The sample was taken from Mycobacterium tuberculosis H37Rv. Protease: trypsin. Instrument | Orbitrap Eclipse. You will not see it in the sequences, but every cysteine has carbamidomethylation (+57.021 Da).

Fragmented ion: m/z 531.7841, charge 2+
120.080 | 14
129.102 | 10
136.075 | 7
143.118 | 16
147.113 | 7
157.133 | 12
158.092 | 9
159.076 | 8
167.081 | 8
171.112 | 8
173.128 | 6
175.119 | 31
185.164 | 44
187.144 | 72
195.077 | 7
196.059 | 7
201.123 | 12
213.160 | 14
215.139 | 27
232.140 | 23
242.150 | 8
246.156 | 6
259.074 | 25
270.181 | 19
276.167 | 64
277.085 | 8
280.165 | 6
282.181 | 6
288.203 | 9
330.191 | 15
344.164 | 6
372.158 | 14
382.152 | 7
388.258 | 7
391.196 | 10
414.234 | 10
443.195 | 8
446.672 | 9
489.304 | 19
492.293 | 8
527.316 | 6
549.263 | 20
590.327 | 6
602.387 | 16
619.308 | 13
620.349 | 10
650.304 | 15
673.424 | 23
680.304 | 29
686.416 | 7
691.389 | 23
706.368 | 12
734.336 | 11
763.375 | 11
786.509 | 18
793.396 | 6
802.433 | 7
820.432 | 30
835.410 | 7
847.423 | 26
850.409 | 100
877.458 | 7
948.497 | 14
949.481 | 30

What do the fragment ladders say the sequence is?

Since the precursor at m/z 531.7841 has charge 2+, its neutral mass is 1061.554 Da.

Start at 19.018 (water plus a proton) and follow the y series from the C-terminus:
y1 175.119: +156.101 = R
y2 232.140: +57.021 = G
y? 549.263: +317.123 = possibly M + W
y? 680.304: +131.041 = M
y? 850.409: +170.105 = possibly A + V, or G + L/I
y? 949.481: +99.072 = V
Final y -> MH+: 113.08 = L/I

The b-ion series, read from the N-terminus, with a start of 1.007 (one proton):
b2 213.160: +212.153 = possibly L/I + V
b3 270.181: +57.021 = G

Across the two ladders, b 270.181 to the complement of y 680.304: 113.08 = L/I

Together the steps give LVGLM[317.123]GR, with each open stretch written as its mass. L is written for L/I.

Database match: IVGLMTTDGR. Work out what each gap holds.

Gap 317.123 -> TTD (317.122)
The whole peptide comes to 1061.554 Da, against 1061.554 measured.

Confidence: confident
Annotated peaks:
y1 +R: 175.119
y2 +G: 232.140
y5 +TTD: 549.263
y6 +M: 680.304
y8 +GL: 850.409
y9 +V: 949.481
b2 +IV: 213.160
b3 +G: 270.181
y1-NH3: 158.092
a2: 185.164